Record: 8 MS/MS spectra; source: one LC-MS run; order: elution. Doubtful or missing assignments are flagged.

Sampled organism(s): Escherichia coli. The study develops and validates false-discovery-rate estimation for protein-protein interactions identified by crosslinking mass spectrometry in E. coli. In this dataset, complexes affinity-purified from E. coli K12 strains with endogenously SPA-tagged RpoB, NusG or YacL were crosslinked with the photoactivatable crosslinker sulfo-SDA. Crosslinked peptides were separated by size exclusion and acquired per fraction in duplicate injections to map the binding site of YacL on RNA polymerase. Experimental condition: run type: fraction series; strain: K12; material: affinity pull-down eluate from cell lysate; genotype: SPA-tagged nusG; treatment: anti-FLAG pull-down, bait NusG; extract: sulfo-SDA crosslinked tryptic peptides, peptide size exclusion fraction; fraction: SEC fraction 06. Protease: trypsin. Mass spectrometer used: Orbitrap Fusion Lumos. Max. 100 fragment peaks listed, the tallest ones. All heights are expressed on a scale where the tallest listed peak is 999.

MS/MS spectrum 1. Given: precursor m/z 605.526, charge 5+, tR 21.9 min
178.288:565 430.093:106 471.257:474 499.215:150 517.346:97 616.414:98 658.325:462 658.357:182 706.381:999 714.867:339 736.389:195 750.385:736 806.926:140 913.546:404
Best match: KLGNTRPC[+57.0215]TTADLALPGSQEPAEVTLRK - 0.90
Chemical formula: C128H219N39O43S
Monoisotopic mass: 3022.5870 Da
Backbone bonds with an ion: 7 of 27
Order taken from the database: K1-D12, P16-E20, P21-E23, T25-K28
Fragment annotation: 517.346 -> y4; 616.414 -> y5; 913.546 -> y8; 706.381 -> y13²⁺; 471.257 -> y13³⁺; 658.325 -> b12²⁺; 714.867 -> b13²⁺; 750.385 -> b14²⁺; 806.926 -> b15²⁺; 499.215 -> int PGSQE

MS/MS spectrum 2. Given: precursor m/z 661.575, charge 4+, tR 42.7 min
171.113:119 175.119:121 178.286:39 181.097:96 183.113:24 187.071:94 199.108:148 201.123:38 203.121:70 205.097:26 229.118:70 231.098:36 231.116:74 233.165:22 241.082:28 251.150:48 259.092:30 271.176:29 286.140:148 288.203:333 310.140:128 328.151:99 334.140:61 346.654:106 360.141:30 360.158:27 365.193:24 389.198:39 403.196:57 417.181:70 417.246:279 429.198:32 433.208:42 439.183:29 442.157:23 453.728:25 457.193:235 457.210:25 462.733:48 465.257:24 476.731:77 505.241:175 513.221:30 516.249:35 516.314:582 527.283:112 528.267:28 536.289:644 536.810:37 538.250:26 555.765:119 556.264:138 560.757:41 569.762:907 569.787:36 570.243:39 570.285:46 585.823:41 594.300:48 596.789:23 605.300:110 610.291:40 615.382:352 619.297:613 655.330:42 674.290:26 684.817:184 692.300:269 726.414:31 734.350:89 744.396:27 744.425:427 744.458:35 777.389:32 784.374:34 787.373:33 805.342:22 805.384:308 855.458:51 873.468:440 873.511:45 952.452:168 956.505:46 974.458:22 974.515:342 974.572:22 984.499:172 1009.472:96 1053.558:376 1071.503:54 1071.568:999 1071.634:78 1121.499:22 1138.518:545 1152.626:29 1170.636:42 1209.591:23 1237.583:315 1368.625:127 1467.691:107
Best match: no peptide assigned

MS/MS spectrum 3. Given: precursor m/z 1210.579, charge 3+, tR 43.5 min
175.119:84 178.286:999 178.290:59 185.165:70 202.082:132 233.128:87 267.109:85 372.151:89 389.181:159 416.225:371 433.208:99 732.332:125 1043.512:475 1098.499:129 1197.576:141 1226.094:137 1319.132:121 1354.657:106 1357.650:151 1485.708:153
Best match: no confident match

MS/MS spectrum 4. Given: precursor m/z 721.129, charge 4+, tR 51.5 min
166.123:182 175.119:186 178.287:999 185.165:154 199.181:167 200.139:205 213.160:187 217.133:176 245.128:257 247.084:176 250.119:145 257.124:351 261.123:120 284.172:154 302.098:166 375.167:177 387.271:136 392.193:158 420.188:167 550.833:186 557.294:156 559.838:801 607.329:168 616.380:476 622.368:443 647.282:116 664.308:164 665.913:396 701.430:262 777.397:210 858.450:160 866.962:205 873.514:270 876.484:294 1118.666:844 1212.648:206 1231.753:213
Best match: AANYPFIADDMDNLVLPASLKPLQHK - 0.90
Chemical formula: C131H205N33O38S
Monoisotopic mass: 2880.4844 Da
Backbone bonds with an ion: 9 of 25
Order taken from the database: A1-N3, P5-F6, A8-L14, P17-K21, P22-Q24, H25-K26
Fragment annotation: 284.172 -> y2; 622.368 -> y5; 1118.666 -> y10; 559.838 -> y10²⁺; 1231.753 -> y11; 616.380 -> y11²⁺; 665.913 -> y12²⁺; 257.124 -> b3; 420.188 -> b4; 664.308 -> b6; 777.397 -> b7; 550.833 -> y10-H2O²⁺; 647.282 -> b6-NH3; 392.193 -> a4; 185.165 -> int LV-CO; 213.160 -> int LV; 217.133 -> int PF-CO; 245.128 -> int PF; 261.123 -> int YP; 302.098 -> int ADD; 375.167 -> int NYP

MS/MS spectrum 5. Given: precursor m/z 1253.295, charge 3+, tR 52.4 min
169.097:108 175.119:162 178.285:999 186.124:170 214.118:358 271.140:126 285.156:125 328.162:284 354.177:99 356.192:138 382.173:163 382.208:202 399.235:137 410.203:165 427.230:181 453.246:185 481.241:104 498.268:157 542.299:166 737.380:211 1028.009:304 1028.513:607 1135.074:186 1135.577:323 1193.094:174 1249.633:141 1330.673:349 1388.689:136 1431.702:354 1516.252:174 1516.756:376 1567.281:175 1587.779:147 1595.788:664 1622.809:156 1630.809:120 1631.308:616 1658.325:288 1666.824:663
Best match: unknown

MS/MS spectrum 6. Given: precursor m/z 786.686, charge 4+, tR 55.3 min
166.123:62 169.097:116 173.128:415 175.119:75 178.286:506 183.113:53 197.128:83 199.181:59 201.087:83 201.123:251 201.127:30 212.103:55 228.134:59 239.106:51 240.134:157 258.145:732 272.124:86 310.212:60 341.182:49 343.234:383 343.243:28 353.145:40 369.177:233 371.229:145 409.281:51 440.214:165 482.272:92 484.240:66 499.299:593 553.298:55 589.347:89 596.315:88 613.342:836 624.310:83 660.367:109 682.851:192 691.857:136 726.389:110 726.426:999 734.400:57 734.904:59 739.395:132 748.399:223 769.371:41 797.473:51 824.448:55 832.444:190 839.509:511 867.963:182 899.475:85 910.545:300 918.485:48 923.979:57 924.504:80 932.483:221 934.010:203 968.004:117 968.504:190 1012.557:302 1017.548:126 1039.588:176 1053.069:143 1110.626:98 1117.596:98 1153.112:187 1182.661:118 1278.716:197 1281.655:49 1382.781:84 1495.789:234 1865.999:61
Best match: SLGIPVIVTDHHLPGDTLPAAEAIINPNLR - 0.90
Chemical formula: C141H231N39O42
Monoisotopic mass: 3142.7139 Da
Backbone bonds with an ion: 13 of 29
Order taken from the database: S1-L2, P5-L13, P14-L18, P19-A20, P27-L29
Fragment annotation: 175.119 -> y1; 499.299 -> y4; 613.342 -> y5; 726.426 -> y6; 839.509 -> y7; 910.545 -> y8; 1039.588 -> y9; 1110.626 -> y10; 1278.716 -> y12; 201.123 -> b2; 258.145 -> b3; 371.229 -> b4; 1382.781 -> b13; 1865.999 -> b18; 1017.548 -> b20²⁺; 1053.069 -> b21²⁺; 1117.596 -> b22²⁺; 1153.112 -> b23²⁺; 482.272 -> y4-NH3; 596.315 -> y5-NH3; 183.113 -> b2-H2O; 240.134 -> b3-H2O; 867.963 -> b17-H2O²⁺; 924.504 -> b18-H2O²⁺; 173.128 -> a2; 343.234 -> a4; 169.097 -> int PA; 197.128 -> int PV; 201.087 -> int AE; 212.103 -> int NP; 228.134 -> int IN; 272.124 -> int AAE; 310.212 -> int IPV; 369.177 -> int PAAE; 409.281 -> int PVIV; 440.214 -> int PAAEA; 484.240 -> int PGDTL; 553.298 -> int PAAEAI

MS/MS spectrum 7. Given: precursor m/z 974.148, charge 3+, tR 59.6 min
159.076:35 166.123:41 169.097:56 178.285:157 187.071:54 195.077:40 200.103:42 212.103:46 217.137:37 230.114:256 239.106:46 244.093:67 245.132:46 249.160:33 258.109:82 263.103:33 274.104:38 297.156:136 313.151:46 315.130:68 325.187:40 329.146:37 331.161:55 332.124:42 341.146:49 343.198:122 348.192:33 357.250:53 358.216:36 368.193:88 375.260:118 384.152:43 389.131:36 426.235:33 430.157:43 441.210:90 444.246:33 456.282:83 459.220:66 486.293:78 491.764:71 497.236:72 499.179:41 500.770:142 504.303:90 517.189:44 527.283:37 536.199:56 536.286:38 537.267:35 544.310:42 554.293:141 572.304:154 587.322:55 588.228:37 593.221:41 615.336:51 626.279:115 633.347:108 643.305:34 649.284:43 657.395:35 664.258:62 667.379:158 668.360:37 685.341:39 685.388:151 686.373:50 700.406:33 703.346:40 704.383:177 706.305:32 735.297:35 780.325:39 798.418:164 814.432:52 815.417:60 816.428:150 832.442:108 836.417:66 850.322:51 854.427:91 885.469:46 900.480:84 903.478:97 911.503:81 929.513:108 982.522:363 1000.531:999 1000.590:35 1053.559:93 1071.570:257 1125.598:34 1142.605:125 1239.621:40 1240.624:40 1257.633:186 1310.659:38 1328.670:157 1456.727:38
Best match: no peptide assigned

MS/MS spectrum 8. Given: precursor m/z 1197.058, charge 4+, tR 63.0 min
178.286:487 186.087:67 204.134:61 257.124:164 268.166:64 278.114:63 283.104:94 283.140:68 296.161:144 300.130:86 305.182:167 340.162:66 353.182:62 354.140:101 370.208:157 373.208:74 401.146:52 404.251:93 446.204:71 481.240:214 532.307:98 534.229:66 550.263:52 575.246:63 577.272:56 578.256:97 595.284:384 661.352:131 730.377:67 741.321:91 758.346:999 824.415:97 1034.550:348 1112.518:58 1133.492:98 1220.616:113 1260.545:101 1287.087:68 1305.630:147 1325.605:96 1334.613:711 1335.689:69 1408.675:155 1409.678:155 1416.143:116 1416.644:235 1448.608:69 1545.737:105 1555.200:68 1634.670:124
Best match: unassigned